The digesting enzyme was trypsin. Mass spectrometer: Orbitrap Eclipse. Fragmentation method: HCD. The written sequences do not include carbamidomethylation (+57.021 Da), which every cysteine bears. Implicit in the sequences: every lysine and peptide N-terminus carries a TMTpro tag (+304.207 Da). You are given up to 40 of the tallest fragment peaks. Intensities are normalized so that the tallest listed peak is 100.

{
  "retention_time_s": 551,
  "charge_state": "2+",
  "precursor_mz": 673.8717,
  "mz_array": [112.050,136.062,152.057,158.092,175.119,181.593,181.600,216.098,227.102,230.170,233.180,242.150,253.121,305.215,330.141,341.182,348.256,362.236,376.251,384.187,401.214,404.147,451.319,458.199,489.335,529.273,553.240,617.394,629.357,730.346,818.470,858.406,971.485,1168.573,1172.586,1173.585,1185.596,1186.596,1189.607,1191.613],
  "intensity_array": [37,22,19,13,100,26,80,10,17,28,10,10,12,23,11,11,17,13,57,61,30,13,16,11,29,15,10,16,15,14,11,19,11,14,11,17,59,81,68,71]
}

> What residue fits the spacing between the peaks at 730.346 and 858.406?
Measured gap 128.060 versus residue mass 128.059: a match to glutamine (Q).

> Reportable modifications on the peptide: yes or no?
No modifications to list.

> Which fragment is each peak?
175.12 [y_1], 401.21 [y_3], 529.27 [y_4], 730.35 [y_6], 858.41 [y_7], 971.49 [y_8], 376.25 [b_1], 489.34 [b_2], 617.39 [b_3], 818.47 [b_5], 158.09 [y_1-NH3], 384.19 [y_3-NH3], 348.26 [a_1], 330.14 [internal QSN], 458.20 [internal QSNQ], 305.22 [intact tag]

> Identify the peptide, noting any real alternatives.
{"AIQSNQPER": "almost certain"}

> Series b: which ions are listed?
b1, b2, b3 and b5.

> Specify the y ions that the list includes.
y1, y3, y4, y6, y7 and y8.